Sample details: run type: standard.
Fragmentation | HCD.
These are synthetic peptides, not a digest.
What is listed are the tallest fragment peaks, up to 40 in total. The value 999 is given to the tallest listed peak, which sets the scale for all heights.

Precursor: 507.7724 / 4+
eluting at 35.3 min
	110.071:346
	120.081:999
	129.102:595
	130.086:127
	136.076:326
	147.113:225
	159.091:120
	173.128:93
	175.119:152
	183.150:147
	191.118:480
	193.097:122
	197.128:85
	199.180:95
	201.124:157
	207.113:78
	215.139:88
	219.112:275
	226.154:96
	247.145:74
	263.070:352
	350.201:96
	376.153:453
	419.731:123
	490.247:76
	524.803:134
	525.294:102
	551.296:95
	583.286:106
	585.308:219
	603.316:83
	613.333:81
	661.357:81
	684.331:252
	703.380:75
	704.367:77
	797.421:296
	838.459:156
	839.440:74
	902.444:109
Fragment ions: [(110.071, "Imm-H"), (120.081, "Imm-F"), (136.076, "Imm-Y"), (175.119, "y1"), (193.097, "a2"), (350.201, "y10³⁺"), (419.731, "y8²⁺"), (524.803, "y10²⁺"), (585.308, "y5"), (704.367, "b7"), (838.459, "y8")]
Assignment: GYGKVQAEFPLGPVTTAHR, 0.90
Modifications: none
Calculated monoisotopic mass: 2027.0589 Da
Precursor mass error: +0.8 ppm
Explained intensity: 36%
Neutral mass: 2027.060 Da